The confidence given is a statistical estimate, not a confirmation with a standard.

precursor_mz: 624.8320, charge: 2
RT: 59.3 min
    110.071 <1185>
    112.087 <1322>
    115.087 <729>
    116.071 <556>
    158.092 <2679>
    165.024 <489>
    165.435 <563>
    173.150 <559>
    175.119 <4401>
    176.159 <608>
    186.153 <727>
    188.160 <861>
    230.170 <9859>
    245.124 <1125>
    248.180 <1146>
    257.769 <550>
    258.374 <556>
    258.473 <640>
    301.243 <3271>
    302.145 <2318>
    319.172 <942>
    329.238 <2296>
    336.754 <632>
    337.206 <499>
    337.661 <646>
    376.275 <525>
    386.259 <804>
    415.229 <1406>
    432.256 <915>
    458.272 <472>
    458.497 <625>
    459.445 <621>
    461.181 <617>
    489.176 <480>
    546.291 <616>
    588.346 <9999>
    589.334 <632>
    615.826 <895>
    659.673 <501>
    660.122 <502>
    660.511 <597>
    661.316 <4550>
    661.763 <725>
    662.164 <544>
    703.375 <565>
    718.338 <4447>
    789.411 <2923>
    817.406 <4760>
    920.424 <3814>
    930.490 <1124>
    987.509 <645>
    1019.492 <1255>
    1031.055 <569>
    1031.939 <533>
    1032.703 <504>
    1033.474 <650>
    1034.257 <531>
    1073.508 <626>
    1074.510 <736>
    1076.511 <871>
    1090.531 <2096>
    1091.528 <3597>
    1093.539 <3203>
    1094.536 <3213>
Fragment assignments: 112.087 = immonium R-NH3 | 158.092 = y1-NH3 | 175.119 = y1 | 230.170 = tag ion | 245.124 = y2-NH3 | 301.243 = a1 | 302.145 = y3-NH3 | 319.172 = y3 | 329.238 = b1 | 386.259 = b2 | 415.229 = y4-NH3 | 432.256 = y4 | 546.291 = b3 | 588.346 = y6 | 615.826 = prec-H2O²⁺ | 661.316 = b4 | 703.375 = y7 | 718.338 = b5 | 789.411 = a6 | 817.406 = b6 | 920.424 = y9 | 930.490 = b7 | 987.509 = b8
ID: [TMT6plex]-VGC[Carbamidomethyl]DGVIGSR
Chance of being right: 0.99
Other candidates: nothing close
Organism: Mus musculus; Neutral mass: 1247.649 Da

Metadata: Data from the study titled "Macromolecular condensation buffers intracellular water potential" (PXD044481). The analysed material came from Mus musculus. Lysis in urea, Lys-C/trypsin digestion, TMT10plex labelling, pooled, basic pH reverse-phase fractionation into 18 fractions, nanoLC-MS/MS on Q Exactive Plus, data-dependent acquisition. Sample details: material: primary lung fibroblasts; tmt channels: control, hypoosmotic, hyperosmotic, low temperature, high temperature (duplicates) mixed in one run. Proteolysis was carried out with trypsin. Fragmentation by HCD.